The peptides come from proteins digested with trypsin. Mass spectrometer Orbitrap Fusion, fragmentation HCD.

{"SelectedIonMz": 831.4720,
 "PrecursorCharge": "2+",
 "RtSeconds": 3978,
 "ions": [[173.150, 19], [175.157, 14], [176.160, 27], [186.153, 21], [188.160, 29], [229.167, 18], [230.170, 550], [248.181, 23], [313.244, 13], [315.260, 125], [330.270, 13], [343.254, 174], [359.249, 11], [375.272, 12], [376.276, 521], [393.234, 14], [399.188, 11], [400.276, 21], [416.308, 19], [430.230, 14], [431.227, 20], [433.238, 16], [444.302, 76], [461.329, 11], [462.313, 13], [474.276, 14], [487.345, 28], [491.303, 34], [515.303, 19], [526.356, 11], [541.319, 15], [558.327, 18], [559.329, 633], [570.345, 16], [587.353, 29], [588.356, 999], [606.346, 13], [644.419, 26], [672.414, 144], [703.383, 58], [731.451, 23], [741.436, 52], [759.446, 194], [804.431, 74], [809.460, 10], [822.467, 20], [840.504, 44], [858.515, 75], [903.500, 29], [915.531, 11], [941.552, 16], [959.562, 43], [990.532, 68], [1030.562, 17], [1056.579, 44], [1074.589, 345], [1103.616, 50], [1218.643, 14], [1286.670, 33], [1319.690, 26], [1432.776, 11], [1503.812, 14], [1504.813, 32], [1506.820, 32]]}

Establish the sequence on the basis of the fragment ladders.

Taking the precursor at m/z 831.4720 with its charge of 2+, we get a neutral mass of 1660.929 Da.

The y series goes from the C-terminus, and its starting value is water plus a proton (19.018):
y1 376.276: +357.258 = K(+229.16)
y2 491.303: +115.027 = D
y3 588.356: +97.053 = P
y4 703.383: +115.027 = D
y5 804.431: +101.048 = T
y6 903.500: +99.069 = V
y7 990.532: +87.032 = S
y8 1103.616: +113.084 = L/I
y9 1218.643: +115.027 = D
y10 1319.690: +101.047 = T
Subtract the last y ion from the whole peptide (MH+): 342.25 = L/I with the terminal +229.16

b fragments, read from the N-terminus, starting with one proton (1.007):
b1 343.254: +342.247 = L/I with the terminal +229.16
b2 444.302: +101.048 = T
b3 559.329: +115.027 = D
b4 672.414: +113.085 = L/I
b5 759.446: +87.032 = S
b6 858.515: +99.069 = V
b7 959.562: +101.047 = T
b8 1074.589: +115.027 = D
b10 1286.670: +212.081 = a gap consistent with D + P
The whole peptide (MH+ - H2O) lies 357.26 above the last b ion, matching K(+229.16)

[TMT6plex]-LTDISVTDPDK[TMT6plex] is the matched peptide, and its calculated mass is 1660.929 Da. Note that the steps do not separate L from I.

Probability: 0.99
Assignments:
- cleaved tag, 230.17
- a_1, 315.26
- b_1, 343.25
- y_1-NH3, 359.25
- y_1, 376.28
- a_2, 416.31
- b_2, 444.30
- y_2-NH3, 474.28
- y_2, 491.30
- b_3-H2O, 541.32
- b_3, 559.33
- y_3-H2O, 570.35
- y_3, 588.36
- a_4, 644.42
- b_4, 672.41
- y_4, 703.38
- a_5, 731.45
- b_5-H2O, 741.44
- b_5, 759.45
- y_5, 804.43
- p-H2O^2+, 822.47
- b_6-H2O, 840.50
- b_6, 858.52
- y_6, 903.50
- b_7-H2O, 941.55
- b_7, 959.56
- y_7, 990.53
- b_8-H2O, 1056.58
- b_8, 1074.59
- y_8, 1103.62
- y_9, 1218.64
- b_10, 1286.67
- y_10, 1319.69